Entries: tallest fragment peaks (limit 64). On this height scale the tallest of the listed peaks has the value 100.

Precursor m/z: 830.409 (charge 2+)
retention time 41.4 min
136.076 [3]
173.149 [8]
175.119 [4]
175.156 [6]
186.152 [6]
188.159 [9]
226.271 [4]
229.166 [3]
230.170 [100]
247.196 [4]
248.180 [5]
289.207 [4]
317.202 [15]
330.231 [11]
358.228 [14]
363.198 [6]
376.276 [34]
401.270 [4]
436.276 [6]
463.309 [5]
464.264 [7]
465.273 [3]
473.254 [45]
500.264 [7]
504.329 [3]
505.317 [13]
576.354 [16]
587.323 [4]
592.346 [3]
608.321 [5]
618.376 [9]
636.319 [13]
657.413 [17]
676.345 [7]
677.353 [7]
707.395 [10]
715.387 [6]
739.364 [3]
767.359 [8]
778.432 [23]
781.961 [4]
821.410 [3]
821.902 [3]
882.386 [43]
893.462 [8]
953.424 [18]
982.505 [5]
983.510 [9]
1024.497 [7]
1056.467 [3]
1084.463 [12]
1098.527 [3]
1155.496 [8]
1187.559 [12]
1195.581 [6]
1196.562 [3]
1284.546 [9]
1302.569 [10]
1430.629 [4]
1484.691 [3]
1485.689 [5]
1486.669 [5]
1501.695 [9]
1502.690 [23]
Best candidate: (tmt)-QDYMDAMAEK(tmt)
Match confidence: confident
PTMs: a TMT 6/10/11-plex tag on the N-terminus and a TMT 6/10/11-plex tag on K10
Monoisotopic mass: 1658.8050 Da
Matched intensity: 63%
Bonds covered: 9 of 9
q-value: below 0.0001
Protein's organism: Homo sapiens
Observed mass: 1658.803 Da
Labelled peaks: 136.076 Y immonium | 230.170 cleaved tag | 330.231 a1+ | 358.228 b1+ | 376.276 y1+ | 473.254 b2+ | 505.317 y2+ | 576.354 y3+ | 608.321 a3+ | 636.319 b3+ | 707.395 y4+ | 739.364 a4+ | 767.359 b4+ | 778.432 y5+ | 821.410 precursor-H2O++ | 821.902 precursor-NH3++ | 882.386 b5+ | 893.462 y6+ | 953.424 b6+ | 1024.497 y7+ | 1056.467 a7+ | 1084.463 b7+ | 1155.496 b8+ | 1187.559 y8+ | 1284.546 b9+

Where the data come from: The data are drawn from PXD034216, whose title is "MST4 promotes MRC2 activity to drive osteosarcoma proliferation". The sample material stems from Homo sapiens. Digest: trypsin. Spectra were acquired by HCD fragmentation; the instrument was Orbitrap Fusion.